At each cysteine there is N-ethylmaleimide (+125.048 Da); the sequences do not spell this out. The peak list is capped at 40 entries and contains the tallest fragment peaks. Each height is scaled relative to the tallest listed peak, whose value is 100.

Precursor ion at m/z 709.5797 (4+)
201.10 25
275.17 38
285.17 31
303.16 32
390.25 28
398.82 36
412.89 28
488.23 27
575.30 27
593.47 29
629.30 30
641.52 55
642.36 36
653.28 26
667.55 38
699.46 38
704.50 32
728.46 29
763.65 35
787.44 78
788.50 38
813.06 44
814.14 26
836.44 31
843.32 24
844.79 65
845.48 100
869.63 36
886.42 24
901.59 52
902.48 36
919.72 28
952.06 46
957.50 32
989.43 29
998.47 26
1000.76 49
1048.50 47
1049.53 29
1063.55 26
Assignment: (ac)-IFQGSFGGPTLYENPHYQSPNM(ox)HR
Estimated confidence: low
Matched peaks:
- y13(2+), 844.79
- y14(2+), 901.59
- y16(2+), 1000.76
- y8, 1048.50
- y15(2+), 952.06
- a2, 275.17
- y16(3+), 667.55
- y12(2+), 763.65
- b2, 303.16
- b8, 836.44
- b2-H2O, 285.17
- y8 isotope, 1049.53
- y9(2+), 593.47
- b7(2+), 390.25
- b5, 575.30
- b4, 488.23
- y5-NH3, 653.28

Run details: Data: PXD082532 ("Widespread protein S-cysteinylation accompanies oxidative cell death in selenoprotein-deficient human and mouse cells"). Species listed for the study: Homo sapiens and Mus musculus. Sample conditions: extract: in-gel tryptic digest. The digest was prepared with trypsin. Mass spectrometer: Orbitrap Fusion Lumos. Fragmentation method: HCD. Fragment tolerance: 0.5 m/z.